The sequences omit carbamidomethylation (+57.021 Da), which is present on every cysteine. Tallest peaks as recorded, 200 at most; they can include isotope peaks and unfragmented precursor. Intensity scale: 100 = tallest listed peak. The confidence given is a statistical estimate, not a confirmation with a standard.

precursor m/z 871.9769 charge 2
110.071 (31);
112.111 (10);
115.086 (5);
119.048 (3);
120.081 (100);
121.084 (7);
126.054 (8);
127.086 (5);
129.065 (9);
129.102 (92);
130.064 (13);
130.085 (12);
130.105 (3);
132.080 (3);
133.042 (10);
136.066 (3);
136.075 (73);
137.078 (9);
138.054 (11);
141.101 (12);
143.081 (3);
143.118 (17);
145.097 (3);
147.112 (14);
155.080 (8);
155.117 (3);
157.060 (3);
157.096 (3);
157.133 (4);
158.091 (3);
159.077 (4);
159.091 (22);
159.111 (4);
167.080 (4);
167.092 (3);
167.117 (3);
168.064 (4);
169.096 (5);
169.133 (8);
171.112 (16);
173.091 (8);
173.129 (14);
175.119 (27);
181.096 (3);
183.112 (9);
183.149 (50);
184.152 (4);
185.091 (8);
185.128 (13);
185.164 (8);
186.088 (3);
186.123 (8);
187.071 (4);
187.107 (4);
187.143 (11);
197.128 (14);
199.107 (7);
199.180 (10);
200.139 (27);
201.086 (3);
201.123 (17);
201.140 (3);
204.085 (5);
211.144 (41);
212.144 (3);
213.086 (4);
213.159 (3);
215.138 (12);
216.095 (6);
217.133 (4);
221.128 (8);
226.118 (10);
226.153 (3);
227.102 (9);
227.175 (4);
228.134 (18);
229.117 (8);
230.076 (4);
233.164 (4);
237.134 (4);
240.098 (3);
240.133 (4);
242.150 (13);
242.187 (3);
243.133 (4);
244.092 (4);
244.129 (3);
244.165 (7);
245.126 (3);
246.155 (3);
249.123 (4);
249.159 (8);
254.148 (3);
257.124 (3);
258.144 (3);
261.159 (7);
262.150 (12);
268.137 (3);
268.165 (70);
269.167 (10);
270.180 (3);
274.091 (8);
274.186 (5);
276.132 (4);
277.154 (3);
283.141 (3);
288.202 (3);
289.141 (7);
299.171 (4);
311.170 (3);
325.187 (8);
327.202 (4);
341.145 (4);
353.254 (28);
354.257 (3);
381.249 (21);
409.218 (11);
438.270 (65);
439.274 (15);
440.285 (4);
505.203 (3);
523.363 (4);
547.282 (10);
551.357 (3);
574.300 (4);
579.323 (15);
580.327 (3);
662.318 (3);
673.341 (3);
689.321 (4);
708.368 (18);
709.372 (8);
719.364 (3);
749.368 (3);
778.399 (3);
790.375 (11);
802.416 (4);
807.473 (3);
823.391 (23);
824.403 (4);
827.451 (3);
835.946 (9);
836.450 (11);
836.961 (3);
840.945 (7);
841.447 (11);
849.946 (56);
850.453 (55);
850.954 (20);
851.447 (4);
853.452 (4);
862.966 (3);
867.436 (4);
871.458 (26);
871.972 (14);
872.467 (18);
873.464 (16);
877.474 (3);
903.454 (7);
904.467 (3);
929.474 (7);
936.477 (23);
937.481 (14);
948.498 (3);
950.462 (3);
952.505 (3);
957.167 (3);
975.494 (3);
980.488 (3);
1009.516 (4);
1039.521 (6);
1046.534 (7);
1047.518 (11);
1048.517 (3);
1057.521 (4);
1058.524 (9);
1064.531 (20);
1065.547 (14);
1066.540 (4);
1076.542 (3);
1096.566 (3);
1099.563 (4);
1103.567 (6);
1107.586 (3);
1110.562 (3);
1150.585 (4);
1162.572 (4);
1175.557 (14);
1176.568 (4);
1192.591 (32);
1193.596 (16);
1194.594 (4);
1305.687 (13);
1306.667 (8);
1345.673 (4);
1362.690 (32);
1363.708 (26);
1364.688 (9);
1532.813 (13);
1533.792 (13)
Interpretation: (+26.02)-LAGLGLQQLDEGLFSR [0.90]
Calculated mass: 1741.9363 Da; Precursor error: +1.7 ppm; Share of listed intensity explained: 44%; Backbone bonds with an ion: 13 of 15; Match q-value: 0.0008; From protein: Vasorin (VASN, Q6EMK4); Position in protein: 199-214; Species: Homo sapiens; Neutral mass: 1741.939 Da; Order taken from the database: L1-A2, G12-L13
Fragment matches: y1 175.119 | y2 262.150 | y3 409.218 | y5 579.323 | y6 708.368 | y7 823.391 | y8 936.477 | y9 1064.531 | y10 1192.591 | y11 1305.687 | y12 1362.690 | y14 1532.813 | b2 211.144 | b3 268.165 | b4 381.249 | b5 438.270 | b6 551.357 | b8 807.473 | y1-NH3 158.091 | y2-NH3 245.126 | y9-H2O 1046.534 | y10-NH3 1175.557 | y12-NH3 1345.673 | y12-NH3^2+ 673.341 | a1 112.111 | a2 183.149 | a4 353.254 | a6 523.363 | precursor-H2O^2+ 862.966 | precursor^2+ 871.972 | internal AG 129.065 | internal GL-CO 143.118 | internal EG-CO 159.077 | internal GL 171.112 | internal EG 187.071 | internal LD-CO 201.123 | internal GLG 228.134 | internal LD 229.117 | internal LF-CO 233.164 | internal LQ 242.150 | internal QQ 257.124 | internal LF 261.159 | internal GLQ 299.171 | Imm-F 120.081 | Imm-F isotope 121.084 | a2 isotope 184.152 | b3 isotope 269.167 | a4 isotope 354.257 | b5 isotope 439.274 | y5 isotope 580.327 | y6 isotope 709.372 | precursor^2+ isotope 872.467 | y8 isotope 937.481 | y10-NH3 isotope 1176.568 | y10 isotope 1193.596 | y10 2nd isotope 1194.594

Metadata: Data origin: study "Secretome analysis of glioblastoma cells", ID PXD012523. Sample: Homo sapiens. The study asks which proteins glioblastoma cells secrete under hypoxia in a PERK-dependent way. Conditioned serum-free media from LN308 cells were collected after 72 h under hypoxia or normoxia, with or without the PERK inhibitor GSK2606414, and analysed by label-free shotgun proteomics. Recorded for this sample: strain: LN308 glioblastoma cell line; material: conditioned medium (secretome); medium: serum-free DMEM; extract: ethanol-precipitated proteins, tryptic digest. Proteins were proteolysed with trypsin. Spectra were acquired by HCD fragmentation; the instrument was Q Exactive.